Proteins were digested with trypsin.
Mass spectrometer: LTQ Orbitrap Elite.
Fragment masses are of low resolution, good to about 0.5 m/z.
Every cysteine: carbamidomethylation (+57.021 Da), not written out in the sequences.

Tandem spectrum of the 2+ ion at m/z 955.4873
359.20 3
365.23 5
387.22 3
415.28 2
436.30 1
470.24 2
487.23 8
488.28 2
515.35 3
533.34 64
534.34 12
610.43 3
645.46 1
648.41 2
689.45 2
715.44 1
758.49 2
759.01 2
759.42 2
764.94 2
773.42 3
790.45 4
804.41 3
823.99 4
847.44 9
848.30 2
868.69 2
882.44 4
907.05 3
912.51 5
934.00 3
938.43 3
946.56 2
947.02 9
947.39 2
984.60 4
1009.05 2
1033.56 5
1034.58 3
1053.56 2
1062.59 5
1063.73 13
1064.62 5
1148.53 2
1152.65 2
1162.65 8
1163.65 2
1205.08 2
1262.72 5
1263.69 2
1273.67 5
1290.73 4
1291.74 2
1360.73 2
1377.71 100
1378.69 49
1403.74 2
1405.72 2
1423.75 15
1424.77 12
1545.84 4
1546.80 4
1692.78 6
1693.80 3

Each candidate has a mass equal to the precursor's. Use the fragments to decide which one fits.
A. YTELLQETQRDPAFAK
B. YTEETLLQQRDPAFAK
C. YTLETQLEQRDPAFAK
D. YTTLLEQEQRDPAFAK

YTELLQETQRDPAFAK, choice A. Matched b and y ions: 18 for A, 13 for B, 13 for C and 12 for D.

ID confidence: high, 98%
Fragment annotation:
| m/z | ion |
|---|---|
| 365.23 | y(3) |
| 436.30 | y(4) |
| 515.35 | y(5)-18 |
| 533.34 | y(5) |
| 534.34 | y(5) isotope |
| 648.41 | y(6) |
| 773.42 | b(13)^2 |
| 804.41 | y(7) |
| 946.56 | p-18^2 |
| 1033.56 | y(9) |
| 1034.58 | y(9) isotope |
| 1162.65 | y(10) |
| 1163.65 | y(10) isotope |
| 1262.72 | b(10) |
| 1263.69 | b(10) isotope |
| 1273.67 | y(11)-17 |
| 1290.73 | y(11) |
| 1291.74 | y(11) isotope |
| 1360.73 | b(11)-17 |
| 1377.71 | b(11) |
| 1378.69 | b(11) isotope |
| 1403.74 | y(12) |
| 1545.84 | b(13) |
| 1546.80 | b(13) isotope |
| 1692.78 | b(14) |
| 1693.80 | b(14) isotope |